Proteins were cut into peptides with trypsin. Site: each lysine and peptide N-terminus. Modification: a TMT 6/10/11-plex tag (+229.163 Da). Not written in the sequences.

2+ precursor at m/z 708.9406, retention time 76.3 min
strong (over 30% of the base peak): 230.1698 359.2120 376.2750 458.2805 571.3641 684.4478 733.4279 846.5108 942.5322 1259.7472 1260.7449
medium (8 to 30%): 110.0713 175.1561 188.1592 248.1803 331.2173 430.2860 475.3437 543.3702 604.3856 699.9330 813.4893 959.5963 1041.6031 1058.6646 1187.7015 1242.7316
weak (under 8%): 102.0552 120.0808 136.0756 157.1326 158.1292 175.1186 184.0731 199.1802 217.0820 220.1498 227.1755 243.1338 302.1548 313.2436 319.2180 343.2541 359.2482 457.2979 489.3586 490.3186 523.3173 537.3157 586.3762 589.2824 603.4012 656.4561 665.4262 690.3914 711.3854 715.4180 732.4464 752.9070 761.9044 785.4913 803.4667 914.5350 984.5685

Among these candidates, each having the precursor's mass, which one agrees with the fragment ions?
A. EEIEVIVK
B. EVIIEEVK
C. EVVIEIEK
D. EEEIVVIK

Which one? B, EVIIEEVK.

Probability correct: 99%
Marked peaks:
376.2750: y1
475.3437: y2
604.3856: y3
733.4279: y4
846.5108: y5
959.5963: y6
1058.6646: y7
359.2120: b1
458.2805: b2
571.3641: b3
684.4478: b4
813.4893: b5
942.5322: b6
1041.6031: b7
359.2482: y1-NH3
586.3762: y3-H2O
715.4180: y4-H2O
331.2173: a1
430.2860: a2
543.3702: a3
656.4561: a4
785.4913: a5
914.5350: a6
699.9330: precursor-H2O++
199.1802: II-CO internal
227.1755: II internal
243.1338: IE internal
102.0552: Imm-E
230.1698: whole tag